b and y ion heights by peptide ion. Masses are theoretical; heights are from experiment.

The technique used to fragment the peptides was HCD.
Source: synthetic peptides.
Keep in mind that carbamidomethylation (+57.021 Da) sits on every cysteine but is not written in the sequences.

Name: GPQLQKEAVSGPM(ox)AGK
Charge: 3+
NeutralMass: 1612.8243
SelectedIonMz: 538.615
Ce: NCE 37
peaks:
- mz: 147.113
  intensity: 767
  label: "y1+"
- mz: 155.081
  intensity: 3281
  label: "b2+"
- mz: 204.134
  intensity: 1802
  label: "y2+"
- mz: 260.133
  intensity: 1562
  label: "y5++"
- mz: 275.171
  intensity: 2590
  label: "y3+"
- mz: 283.140
  intensity: 3047
  label: "b3+"
- mz: 288.644
  intensity: 672
  label: "y6++"
- mz: 332.160
  intensity: 681
  label: "y7++"
- mz: 391.214
  intensity: 560
  label: "b7++"
- mz: 396.224
  intensity: 1107
  label: "b4+"
- mz: 422.207
  intensity: 781
  label: "y4+"
- mz: 426.732
  intensity: 382
  label: "b8++"
- mz: 519.260
  intensity: 3569
  label: "y5+"
- mz: 524.283
  intensity: 1042
  label: "b5+"
- mz: 545.782
  intensity: 891
  label: "y11++"
- mz: 576.281
  intensity: 3774
  label: "y6+"
- mz: 652.378
  intensity: 628
  label: "b6+"
- mz: 663.313
  intensity: 10000
  label: "y7+"
- mz: 762.381
  intensity: 1931
  label: "y8+"
- mz: 781.420
  intensity: 1226
  label: "b7+"
- mz: 833.419
  intensity: 1458
  label: "y9+"
- mz: 852.457
  intensity: 3606
  label: "b8+"
- mz: 951.526
  intensity: 228
  label: "b9+"
- mz: 962.461
  intensity: 1187
  label: "y10+"
- mz: 1090.556
  intensity: 556
  label: "y11+"

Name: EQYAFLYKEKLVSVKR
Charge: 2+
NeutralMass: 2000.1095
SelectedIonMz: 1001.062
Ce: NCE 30
peaks:
- mz: 175.119
  intensity: 4021
  label: "y1+"
- mz: 258.108
  intensity: 4436
  label: "b2+"
- mz: 303.214
  intensity: 919
  label: "y2+"
- mz: 402.282
  intensity: 616
  label: "y3+"
- mz: 421.172
  intensity: 2439
  label: "b3+"
- mz: 489.314
  intensity: 3074
  label: "y4+"
- mz: 492.209
  intensity: 2834
  label: "b4+"
- mz: 543.853
  intensity: 239
  label: "y9++"
- mz: 588.383
  intensity: 1919
  label: "y5+"
- mz: 625.385
  intensity: 747
  label: "y10++"
- mz: 639.277
  intensity: 2316
  label: "b5+"
- mz: 681.927
  intensity: 1595
  label: "y11++"
- mz: 701.467
  intensity: 2634
  label: "y6+"
- mz: 752.361
  intensity: 1768
  label: "b6+"
- mz: 755.461
  intensity: 3840
  label: "y12++"
- mz: 790.980
  intensity: 3889
  label: "y13++"
- mz: 829.562
  intensity: 3796
  label: "y7+"
- mz: 872.511
  intensity: 6226
  label: "y14++"
- mz: 915.425
  intensity: 1009
  label: "b7+"
- mz: 936.541
  intensity: 2144
  label: "y15++"
- mz: 958.604
  intensity: 6738
  label: "y8+"
- mz: 1086.699
  intensity: 7524
  label: "y9+"
- mz: 1172.562
  intensity: 1141
  label: "b9+"
- mz: 1249.763
  intensity: 10000
  label: "y10+"
- mz: 1300.657
  intensity: 715
  label: "b10+"
- mz: 1362.847
  intensity: 5581
  label: "y11+"
- mz: 1413.741
  intensity: 537
  label: "b11+"
- mz: 1509.915
  intensity: 4106
  label: "y12+"
- mz: 1512.810
  intensity: 693
  label: "b12+"
- mz: 1580.952
  intensity: 1687
  label: "y13+"
- mz: 1599.842
  intensity: 304
  label: "b13+"
- mz: 1698.910
  intensity: 427
  label: "b14+"
- mz: 1744.016
  intensity: 1166
  label: "y14+"
- mz: 1827.005
  intensity: 287
  label: "b15+"

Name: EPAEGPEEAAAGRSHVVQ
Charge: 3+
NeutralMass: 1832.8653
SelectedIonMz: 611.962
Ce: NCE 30
peaks:
- mz: 147.076
  intensity: 3188
  label: "y1+"
- mz: 227.103
  intensity: 916
  label: "b2+"
- mz: 246.145
  intensity: 2859
  label: "y2+"
- mz: 298.140
  intensity: 293
  label: "b3+"
- mz: 345.213
  intensity: 298
  label: "y3+"
- mz: 391.717
  intensity: 109
  label: "y7++"
- mz: 427.182
  intensity: 394
  label: "b4+"
- mz: 427.236
  intensity: 219
  label: "y8++"
- mz: 462.754
  intensity: 403
  label: "y9++"
- mz: 482.272
  intensity: 208
  label: "y4+"
- mz: 484.204
  intensity: 494
  label: "b5+"
- mz: 498.273
  intensity: 759
  label: "y10++"
- mz: 562.794
  intensity: 974
  label: "y11++"
- mz: 581.257
  intensity: 66
  label: "b6+"
- mz: 627.315
  intensity: 467
  label: "y12++"
- mz: 633.291
  intensity: 137
  label: "b13++"
- mz: 675.842
  intensity: 4224
  label: "y13++"
- mz: 704.352
  intensity: 10000
  label: "y14++"
- mz: 710.299
  intensity: 103
  label: "b7+"
- mz: 725.405
  intensity: 120
  label: "y6+"
- mz: 745.337
  intensity: 493
  label: "b15++"
- mz: 768.874
  intensity: 1471
  label: "y15++"
- mz: 782.427
  intensity: 1153
  label: "y7+"
- mz: 794.871
  intensity: 394
  label: "b16++"
- mz: 804.392
  intensity: 1989
  label: "y16++"
- mz: 844.405
  intensity: 179
  label: "b17++"
- mz: 853.464
  intensity: 1135
  label: "y8+"
- mz: 910.379
  intensity: 89
  label: "b9+"
- mz: 924.501
  intensity: 1082
  label: "y9+"
- mz: 995.538
  intensity: 690
  label: "y10+"
- mz: 1124.581
  intensity: 335
  label: "y11+"
- mz: 1253.623
  intensity: 118
  label: "y12+"

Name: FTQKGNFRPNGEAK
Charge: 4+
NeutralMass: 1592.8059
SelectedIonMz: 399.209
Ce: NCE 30
peaks:
- mz: 147.113
  intensity: 3613
  label: "y1+"
- mz: 218.150
  intensity: 5493
  label: "y2+"
- mz: 249.123
  intensity: 617
  label: "b2+"
- mz: 308.158
  intensity: 176
  label: "y6++"
- mz: 347.193
  intensity: 147
  label: "y3+"
- mz: 386.209
  intensity: 487
  label: "y7++"
- mz: 404.214
  intensity: 464
  label: "y4+"
- mz: 406.551
  intensity: 657
  label: "y11+++"
- mz: 412.208
  intensity: 150
  label: "b7++"
- mz: 449.237
  intensity: 247
  label: "y12+++"
- mz: 459.562
  intensity: 219
  label: "b12+++"
- mz: 459.743
  intensity: 1262
  label: "y8++"
- mz: 482.920
  intensity: 3381
  label: "y13+++"
- mz: 516.765
  intensity: 1014
  label: "y9++"
- mz: 518.257
  intensity: 316
  label: "y5+"
- mz: 545.275
  intensity: 10000
  label: "y10++"
- mz: 609.323
  intensity: 9653
  label: "y11++"
- mz: 615.310
  intensity: 2651
  label: "y6+"
- mz: 624.318
  intensity: 486
  label: "b11++"
- mz: 673.352
  intensity: 444
  label: "y12++"
- mz: 688.839
  intensity: 140
  label: "b12++"
- mz: 771.411
  intensity: 124
  label: "y7+"
- mz: 918.479
  intensity: 188
  label: "y8+"
- mz: 1032.522
  intensity: 150
  label: "y9+"
- mz: 1089.544
  intensity: 674
  label: "y10+"

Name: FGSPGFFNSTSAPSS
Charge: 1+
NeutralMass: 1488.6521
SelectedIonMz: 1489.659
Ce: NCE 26
peaks:
- mz: 290.135
  intensity: 1462
  label: "y3+"
- mz: 361.172
  intensity: 490
  label: "y4+"
- mz: 389.182
  intensity: 214
  label: "b4+"
- mz: 446.203
  intensity: 319
  label: "b5+"
- mz: 448.204
  intensity: 196
  label: "y5+"
- mz: 549.251
  intensity: 229
  label: "y6+"
- mz: 593.272
  intensity: 1642
  label: "b6+"
- mz: 636.284
  intensity: 333
  label: "y7+"
- mz: 740.340
  intensity: 2347
  label: "b7+"
- mz: 750.326
  intensity: 1239
  label: "y8+"
- mz: 854.383
  intensity: 2378
  label: "b8+"
- mz: 897.395
  intensity: 980
  label: "y9+"
- mz: 941.415
  intensity: 2137
  label: "b9+"
- mz: 1042.463
  intensity: 2039
  label: "b10+"
- mz: 1044.463
  intensity: 226
  label: "y10+"
- mz: 1101.485
  intensity: 459
  label: "y11+"
- mz: 1129.495
  intensity: 2385
  label: "b11+"
- mz: 1198.537
  intensity: 8032
  label: "y12+"
- mz: 1200.532
  intensity: 10000
  label: "b12+"
- mz: 1285.570
  intensity: 1196
  label: "y13+"
- mz: 1297.585
  intensity: 177
  label: "b13+"
- mz: 1384.617
  intensity: 784
  label: "b14+"

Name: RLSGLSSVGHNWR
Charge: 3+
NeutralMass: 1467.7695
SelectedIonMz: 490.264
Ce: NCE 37
peaks:
- mz: 175.119
  intensity: 2717
  label: "y1+"
- mz: 264.169
  intensity: 115
  label: "b5++"
- mz: 270.192
  intensity: 127
  label: "b2+"
- mz: 306.654
  intensity: 2903
  label: "y4++"
- mz: 307.685
  intensity: 180
  label: "b6++"
- mz: 335.164
  intensity: 1975
  label: "y5++"
- mz: 357.224
  intensity: 222
  label: "b3+"
- mz: 361.198
  intensity: 1617
  label: "y2+"
- mz: 384.699
  intensity: 509
  label: "y6++"
- mz: 414.246
  intensity: 4873
  label: "b4+"
- mz: 428.215
  intensity: 330
  label: "y7++"
- mz: 471.731
  intensity: 181
  label: "y8++"
- mz: 475.241
  intensity: 4648
  label: "y3+"
- mz: 497.775
  intensity: 175
  label: "b10++"
- mz: 527.330
  intensity: 3215
  label: "b5+"
- mz: 554.797
  intensity: 129
  label: "b11++"
- mz: 612.300
  intensity: 2561
  label: "y4+"
- mz: 614.362
  intensity: 1951
  label: "b6+"
- mz: 669.322
  intensity: 10000
  label: "y5+"
- mz: 701.394
  intensity: 4404
  label: "b7+"
- mz: 768.390
  intensity: 1610
  label: "y6+"
- mz: 800.462
  intensity: 398
  label: "b8+"
- mz: 855.422
  intensity: 1070
  label: "y7+"
- mz: 857.484
  intensity: 1483
  label: "b9+"
- mz: 942.454
  intensity: 695
  label: "y8+"

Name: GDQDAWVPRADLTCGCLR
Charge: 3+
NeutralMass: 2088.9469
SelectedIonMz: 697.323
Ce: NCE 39
peaks:
- mz: 173.056
  intensity: 2148
  label: "b2+"
- mz: 175.119
  intensity: 10000
  label: "y1+"
- mz: 288.203
  intensity: 1174
  label: "y2+"
- mz: 301.114
  intensity: 1532
  label: "b3+"
- mz: 416.141
  intensity: 667
  label: "b4+"
- mz: 505.255
  intensity: 1439
  label: "y4+"
- mz: 611.295
  intensity: 978
  label: "y10++"
- mz: 659.821
  intensity: 6777
  label: "y11++"
- mz: 665.286
  intensity: 1660
  label: "y5+"
- mz: 709.356
  intensity: 3484
  label: "y12++"
- mz: 766.333
  intensity: 2109
  label: "y6+"
- mz: 802.395
  intensity: 5327
  label: "y13++"
- mz: 837.914
  intensity: 5200
  label: "y14++"
- mz: 879.418
  intensity: 2917
  label: "y7+"
- mz: 895.427
  intensity: 2344
  label: "y15++"
- mz: 994.444
  intensity: 1577
  label: "y8+"
- mz: 1065.482
  intensity: 2367
  label: "y9+"

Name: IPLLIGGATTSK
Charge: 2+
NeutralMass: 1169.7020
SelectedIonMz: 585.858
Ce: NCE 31
peaks:
- mz: 147.113
  intensity: 503
  label: "y1+"
- mz: 211.144
  intensity: 8691
  label: "b2+"
- mz: 234.145
  intensity: 826
  label: "y2+"
- mz: 324.228
  intensity: 8496
  label: "b3+"
- mz: 335.193
  intensity: 772
  label: "y3+"
- mz: 367.706
  intensity: 98
  label: "y8++"
- mz: 424.248
  intensity: 124
  label: "y9++"
- mz: 436.240
  intensity: 667
  label: "y4+"
- mz: 437.312
  intensity: 3992
  label: "b4+"
- mz: 480.790
  intensity: 98
  label: "y10++"
- mz: 507.277
  intensity: 291
  label: "y5+"
- mz: 529.316
  intensity: 9893
  label: "y11++"
- mz: 550.396
  intensity: 737
  label: "b5+"
- mz: 564.299
  intensity: 1501
  label: "y6+"
- mz: 607.418
  intensity: 114
  label: "b6+"
- mz: 621.320
  intensity: 10000
  label: "y7+"
- mz: 734.404
  intensity: 9551
  label: "y8+"
- mz: 847.488
  intensity: 8115
  label: "y9+"
- mz: 960.572
  intensity: 4954
  label: "y10+"
- mz: 1057.625
  intensity: 1975
  label: "y11+"

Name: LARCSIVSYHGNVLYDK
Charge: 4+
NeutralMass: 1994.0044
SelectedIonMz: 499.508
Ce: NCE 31
peaks:
- mz: 147.113
  intensity: 3438
  label: "y1+"
- mz: 185.128
  intensity: 1881
  label: "b2+"
- mz: 262.140
  intensity: 2856
  label: "y2+"
- mz: 294.650
  intensity: 1377
  label: "b5++"
- mz: 341.230
  intensity: 460
  label: "b3+"
- mz: 351.192
  intensity: 694
  label: "b6++"
- mz: 425.203
  intensity: 2578
  label: "y3+"
- mz: 432.219
  intensity: 734
  label: "y11+++"
- mz: 473.243
  intensity: 6328
  label: "y8++"
- mz: 501.260
  intensity: 525
  label: "b4+"
- mz: 538.287
  intensity: 1979
  label: "y4+"
- mz: 554.775
  intensity: 2268
  label: "y9++"
- mz: 588.292
  intensity: 6743
  label: "b5+"
- mz: 598.291
  intensity: 9004
  label: "y10++"
- mz: 604.302
  intensity: 1436
  label: "y15+++"
- mz: 627.981
  intensity: 6162
  label: "y16+++"
- mz: 647.825
  intensity: 10000
  label: "y11++"
- mz: 679.835
  intensity: 1420
  label: "b12++"
- mz: 701.376
  intensity: 3958
  label: "b6+"
- mz: 704.367
  intensity: 394
  label: "y12++"
- mz: 729.370
  intensity: 1021
  label: "b13++"
- mz: 808.420
  intensity: 3608
  label: "y7+"
- mz: 945.479
  intensity: 1591
  label: "y8+"
- mz: 1195.574
  intensity: 383
  label: "y10+"